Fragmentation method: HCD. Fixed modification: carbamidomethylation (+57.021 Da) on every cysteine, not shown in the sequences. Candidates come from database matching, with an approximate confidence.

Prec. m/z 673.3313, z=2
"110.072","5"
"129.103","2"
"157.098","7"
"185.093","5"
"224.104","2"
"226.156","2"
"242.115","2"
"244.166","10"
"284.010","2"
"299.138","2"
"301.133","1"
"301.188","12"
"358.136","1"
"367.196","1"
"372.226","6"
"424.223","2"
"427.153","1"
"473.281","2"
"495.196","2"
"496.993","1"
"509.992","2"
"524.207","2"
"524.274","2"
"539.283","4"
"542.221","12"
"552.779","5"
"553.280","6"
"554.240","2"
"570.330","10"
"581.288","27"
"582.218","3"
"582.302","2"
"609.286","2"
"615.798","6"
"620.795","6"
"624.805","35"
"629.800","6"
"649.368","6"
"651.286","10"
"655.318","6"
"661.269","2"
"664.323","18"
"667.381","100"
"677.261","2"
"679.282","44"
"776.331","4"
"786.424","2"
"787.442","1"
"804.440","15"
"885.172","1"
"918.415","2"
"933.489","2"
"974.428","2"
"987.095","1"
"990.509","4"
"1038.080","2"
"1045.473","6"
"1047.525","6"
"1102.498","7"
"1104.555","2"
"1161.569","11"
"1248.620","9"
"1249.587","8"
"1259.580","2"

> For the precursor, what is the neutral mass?
It is 1344.648 Da, since (m/z − 1.00728) × 2 gives that value.

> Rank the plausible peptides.
PSGGGGEHPPTAGPK
Match confidence: very high, 99%

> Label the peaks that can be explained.
y2 +PK 244.166
y3 +G 301.188
y4 +A 372.226
y5 +T 473.281
y6 +P 570.330
y7 +P 667.381
y8 +H 804.440
y9 +E 933.489
y10 +G 990.509
y11 +G 1047.525
y11^2+ 524.274
y12 +G 1104.555
y12^2+ 552.779
y13 +G 1161.569
y13^2+ 581.288
y14^2+ +S 624.805
b2 +PS 185.093
b3 +G 242.115
b4 +G 299.138
b7 +GGE 542.221
b8 +H 679.282
b9 +P 776.331
b11 +PT 974.428
b12 +A 1045.473
b13 +G 1102.498
y1-18 129.103
y2-18 226.156
y7-18 649.368
y8-18 786.424
y14-18^2+ 615.798
b3-18 224.104
b7-18 524.207
b8-18 661.269
a2 157.098
a8 651.286
prec-18^2+ 664.323
int. PPTA 367.196
int. PPTAG 424.223
imm(H) 110.072
y12^2+ isotope 553.280